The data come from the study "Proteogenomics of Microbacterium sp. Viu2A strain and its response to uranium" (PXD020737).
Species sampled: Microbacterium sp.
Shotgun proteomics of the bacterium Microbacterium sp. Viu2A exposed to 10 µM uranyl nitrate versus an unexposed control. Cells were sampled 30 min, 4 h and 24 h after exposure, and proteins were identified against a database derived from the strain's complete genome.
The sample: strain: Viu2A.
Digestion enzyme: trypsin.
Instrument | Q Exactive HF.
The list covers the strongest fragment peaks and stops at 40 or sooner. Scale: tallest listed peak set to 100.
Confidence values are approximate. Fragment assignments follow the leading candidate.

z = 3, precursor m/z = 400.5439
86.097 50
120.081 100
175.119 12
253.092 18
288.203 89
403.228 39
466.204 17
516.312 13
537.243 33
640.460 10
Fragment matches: y1 +R 175.119 | y2 +L 288.203 | y3 +D 403.228 | y4 +I 516.312 | b2 +DH 253.092 | b5 +GGV 466.204 | b6 +A 537.243 | imm(L/I) 86.097 | imm(F) 120.081
First choice: DHGGVAFIDLR
ID confidence: very strong, 99%
Molecular formula: C53H82N16O16; Theoretical neutral mass: 1198.6095 Da; Mass error: +0.3 ppm; Share of listed intensity explained: 97%; Bonds covered: 7 of 10; Observed mass: 1198.610 Da; Residues the ladder does not order: D1-H2, G3-V5